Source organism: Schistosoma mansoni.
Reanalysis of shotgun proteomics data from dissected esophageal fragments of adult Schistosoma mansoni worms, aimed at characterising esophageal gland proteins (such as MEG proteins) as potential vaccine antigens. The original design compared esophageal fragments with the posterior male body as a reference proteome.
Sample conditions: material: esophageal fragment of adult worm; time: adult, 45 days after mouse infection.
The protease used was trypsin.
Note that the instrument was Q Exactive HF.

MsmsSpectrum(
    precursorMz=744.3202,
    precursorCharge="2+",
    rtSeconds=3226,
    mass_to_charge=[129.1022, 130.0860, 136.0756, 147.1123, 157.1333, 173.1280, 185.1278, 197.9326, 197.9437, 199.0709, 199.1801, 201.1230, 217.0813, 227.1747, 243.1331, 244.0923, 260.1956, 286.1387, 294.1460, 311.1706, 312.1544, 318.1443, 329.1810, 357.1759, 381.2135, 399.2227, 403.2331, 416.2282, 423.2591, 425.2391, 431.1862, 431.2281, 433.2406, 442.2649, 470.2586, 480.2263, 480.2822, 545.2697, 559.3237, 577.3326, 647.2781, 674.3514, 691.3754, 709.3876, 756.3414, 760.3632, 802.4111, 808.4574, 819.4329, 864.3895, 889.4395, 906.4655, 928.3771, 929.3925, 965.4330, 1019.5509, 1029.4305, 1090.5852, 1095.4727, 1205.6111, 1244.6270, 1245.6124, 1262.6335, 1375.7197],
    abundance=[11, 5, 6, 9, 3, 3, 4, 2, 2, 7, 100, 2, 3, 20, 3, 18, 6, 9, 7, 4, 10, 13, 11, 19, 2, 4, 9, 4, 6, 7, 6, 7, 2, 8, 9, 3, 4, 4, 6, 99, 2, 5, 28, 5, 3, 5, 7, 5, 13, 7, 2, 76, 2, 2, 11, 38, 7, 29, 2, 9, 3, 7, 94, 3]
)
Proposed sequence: ESLETGDFEWM[Oxidation]K
Confidence: 0.90
Molecular formula: C65H94N14O24S | Precursor mass error: -1.9 ppm | Backbone bonds with an ion: 7 of 11 | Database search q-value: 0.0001 | Protein match: Putative cytochrome C oxidase polypeptide vib (C4Q820) | Protein's organism: Schistosoma mansoni | Measured neutral mass: 1486.626 Da
Peak labels: 965.43 [y8-CH4SO+]; 129.10 [y1-H2O+]; 312.15 [b3-H2O+]; 147.11 [y1+]; 294.15 [y2+]; 864.39 [y7-CH4SO+]; 1029.43 [y8+]; 199.07 [b2-H2O+]; 130.09 [y1-NH3+]; 545.27 [y4-CH4SO+]; 416.23 [y3-CH4SO+]; 217.08 [b2+]; 756.34 [y5+]; 480.23 [y3+]; 928.38 [y7+]
Another precursor seems to contribute: LIGDALSQNPGYLK, 2+, precursor 744.91. Ions: 227.17 [b2+]; 260.20 [y2+]; 399.22 [b4+]; 423.26 [y3+]; 470.26 [b5+]; 480.28 [y4+]; 577.33 [y5+]; 691.38 [y6+]; 819.43 [y7+]; 906.47 [y8+]; 1019.55 [y9+]; 1090.59 [y10+]; 1205.61 [y11+]; 1262.63 [y12+]; 1375.72 [y13+]